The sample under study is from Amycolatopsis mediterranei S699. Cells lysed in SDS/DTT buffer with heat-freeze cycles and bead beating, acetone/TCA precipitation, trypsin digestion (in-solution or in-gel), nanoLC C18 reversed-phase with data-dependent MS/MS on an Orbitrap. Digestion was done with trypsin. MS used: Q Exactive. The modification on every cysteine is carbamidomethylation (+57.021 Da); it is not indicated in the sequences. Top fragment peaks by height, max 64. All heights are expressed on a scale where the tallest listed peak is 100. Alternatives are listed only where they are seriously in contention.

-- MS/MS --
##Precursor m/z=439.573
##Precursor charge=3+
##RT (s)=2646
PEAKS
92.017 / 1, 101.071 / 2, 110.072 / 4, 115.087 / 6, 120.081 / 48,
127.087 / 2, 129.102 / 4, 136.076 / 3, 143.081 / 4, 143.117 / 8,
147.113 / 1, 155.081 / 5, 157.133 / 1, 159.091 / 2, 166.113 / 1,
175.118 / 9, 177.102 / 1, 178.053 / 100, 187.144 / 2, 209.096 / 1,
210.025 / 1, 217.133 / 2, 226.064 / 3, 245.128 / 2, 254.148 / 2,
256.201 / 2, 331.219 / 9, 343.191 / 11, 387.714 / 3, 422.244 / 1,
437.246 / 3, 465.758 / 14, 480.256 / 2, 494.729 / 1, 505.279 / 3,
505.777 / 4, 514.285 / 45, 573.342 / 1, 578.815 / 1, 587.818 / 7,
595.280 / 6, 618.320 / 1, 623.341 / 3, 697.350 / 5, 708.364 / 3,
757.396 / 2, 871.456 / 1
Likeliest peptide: AAFPGVSQIDRR
ID confidence: 0.99
Not ruled out: none close
Chemical formula: C57H93N19O17 | Calculated monoisotopic mass: 1315.6997 Da | Bond coverage: 8 of 11 | Protein match: HNH endonuclease (RAM_47330, A0A9R0PBN2) | Protein's organism: Amycolatopsis mediterranei | Observed mass: 1315.697 Da
Assignments: {"175.118": "y1 +R", "331.219": "y2 +R", "166.113": "y2++", "387.714": "y6++", "437.246": "y7++ +V", "465.758": "y8++ +G", "514.285": "y9++ +P", "343.191": "y9+++", "587.818": "y10++ +F", "623.341": "y11++ +A", "143.081": "b2 +AA", "757.396": "y6-NH3", "505.279": "y9-H2O++", "578.815": "y10-H2O++", "115.087": "a2", "127.087": "internal PG-CO", "155.081": "internal PG", "217.133": "internal FP-CO", "245.128": "internal FP", "254.148": "internal PGV", "101.071": "imm(Q)", "120.081": "imm(F)"}